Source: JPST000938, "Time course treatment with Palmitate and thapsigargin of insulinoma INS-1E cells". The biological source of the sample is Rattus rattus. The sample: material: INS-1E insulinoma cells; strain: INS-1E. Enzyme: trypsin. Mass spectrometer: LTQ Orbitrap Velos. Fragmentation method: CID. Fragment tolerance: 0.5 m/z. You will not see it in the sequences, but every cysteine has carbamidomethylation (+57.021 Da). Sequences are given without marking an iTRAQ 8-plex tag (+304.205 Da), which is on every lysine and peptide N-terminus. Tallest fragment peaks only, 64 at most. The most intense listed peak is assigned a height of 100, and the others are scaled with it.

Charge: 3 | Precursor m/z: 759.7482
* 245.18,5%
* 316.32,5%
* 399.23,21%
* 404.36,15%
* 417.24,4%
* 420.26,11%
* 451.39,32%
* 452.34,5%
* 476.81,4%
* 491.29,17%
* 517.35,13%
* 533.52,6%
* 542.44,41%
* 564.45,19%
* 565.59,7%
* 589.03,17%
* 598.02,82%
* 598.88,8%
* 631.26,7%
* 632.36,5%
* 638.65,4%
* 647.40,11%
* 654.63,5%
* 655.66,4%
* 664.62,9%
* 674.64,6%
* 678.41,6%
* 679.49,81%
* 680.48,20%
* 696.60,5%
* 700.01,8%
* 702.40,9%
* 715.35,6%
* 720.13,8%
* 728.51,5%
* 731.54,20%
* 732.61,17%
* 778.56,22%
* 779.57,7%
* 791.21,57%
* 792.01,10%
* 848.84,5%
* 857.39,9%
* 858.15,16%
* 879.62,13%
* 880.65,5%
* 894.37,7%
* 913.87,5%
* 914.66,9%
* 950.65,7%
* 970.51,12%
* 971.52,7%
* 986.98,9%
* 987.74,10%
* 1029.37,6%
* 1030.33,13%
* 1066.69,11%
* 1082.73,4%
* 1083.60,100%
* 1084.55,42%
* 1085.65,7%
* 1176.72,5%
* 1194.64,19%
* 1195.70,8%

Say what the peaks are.
420.26 (b1), 451.39 (y1), 452.34 (y1 13C), 491.29 (b2), 542.44 (b8^2), 564.45 (y2), 565.59 (y2 13C), 589.03 (y8-H2O^2), 598.02 (y8^2), 654.63 (y9^2), 664.62 (b10^2), 679.49 (y3), 680.48 (y3 13C), 700.01 (b11^2), 702.40 (b4), 778.56 (y4), 791.21 (b13-H2O^2), 857.39 (b14^2), 879.62 (y5), 880.65 (y5 13C), 950.65 (y6), 970.51 (b7), 971.52 (b7 13C), 1083.60 (b8), 1084.55 (b8 13C), 1176.72 (y8-H2O), 1194.64 (y8), 1195.70 (y8 13C)

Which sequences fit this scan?
1) DAPNGPNLPM(+15.99)ATVDIK 0.99

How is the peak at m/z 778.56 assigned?
The peak at m/z 778.56 is the ion y4, which here means the last 4 residues (VDIK), charge 1+.

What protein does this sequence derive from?
Actin nucleation-promoting factor WASL (Wasl, O08816, Rattus norvegicus), residues 147 to 162 (not unique: other genes encoding it, 1).